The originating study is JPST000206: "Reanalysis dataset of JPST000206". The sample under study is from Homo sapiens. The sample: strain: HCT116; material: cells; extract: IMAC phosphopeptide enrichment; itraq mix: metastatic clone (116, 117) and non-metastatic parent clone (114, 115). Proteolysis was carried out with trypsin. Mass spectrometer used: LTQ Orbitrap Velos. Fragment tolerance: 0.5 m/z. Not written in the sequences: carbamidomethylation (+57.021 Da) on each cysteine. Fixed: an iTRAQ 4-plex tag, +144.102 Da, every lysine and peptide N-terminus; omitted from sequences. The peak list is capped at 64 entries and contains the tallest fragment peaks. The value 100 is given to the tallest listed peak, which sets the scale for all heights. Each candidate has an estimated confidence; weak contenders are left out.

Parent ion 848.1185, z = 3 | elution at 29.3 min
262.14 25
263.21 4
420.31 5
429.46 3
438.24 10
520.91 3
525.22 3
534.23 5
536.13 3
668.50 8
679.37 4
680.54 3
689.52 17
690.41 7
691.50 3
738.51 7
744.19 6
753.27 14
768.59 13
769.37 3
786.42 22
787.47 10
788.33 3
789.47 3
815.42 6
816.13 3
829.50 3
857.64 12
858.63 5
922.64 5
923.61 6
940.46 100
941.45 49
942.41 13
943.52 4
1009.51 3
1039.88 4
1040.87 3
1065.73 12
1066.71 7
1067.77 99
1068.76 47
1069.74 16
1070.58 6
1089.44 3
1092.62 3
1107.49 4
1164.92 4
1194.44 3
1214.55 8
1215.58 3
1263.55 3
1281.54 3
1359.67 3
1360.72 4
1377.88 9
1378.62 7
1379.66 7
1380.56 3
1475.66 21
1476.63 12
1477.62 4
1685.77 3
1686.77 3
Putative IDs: {"KKPAPLPPSSS[+79.9663]PGPPSQDSR": 0.98}
Monoisotopic mass: 2541.3318 Da
Precursor error: +0.7 ppm
Matched intensity: 73%
Bonds covered: 10 of 19
Species: Homo sapiens
Precursor neutral mass: 2541.334 Da
Ions assigned:
ion	m/z
y9	940.46
b6	1067.77
y9 iso1	941.45
b6 iso1	1068.76
y2	262.14
y7	786.42
y14	1475.66
b2	689.52
b11-98^2	753.27
b3-18	768.59
y14 iso1	1476.63
b4	857.64
y7 iso1	787.47
y13 iso1	1379.66
y14^2	738.51
b2 iso1	690.41
y13	1378.62
b4 iso1	858.63
y10	1107.49
b7	1164.92
y12	1281.54
y16 iso1	1686.77
y12-18	1263.55
y10-18	1089.44
y10-98	1009.51
y11	1194.44
y16	1685.77
b4^2	429.46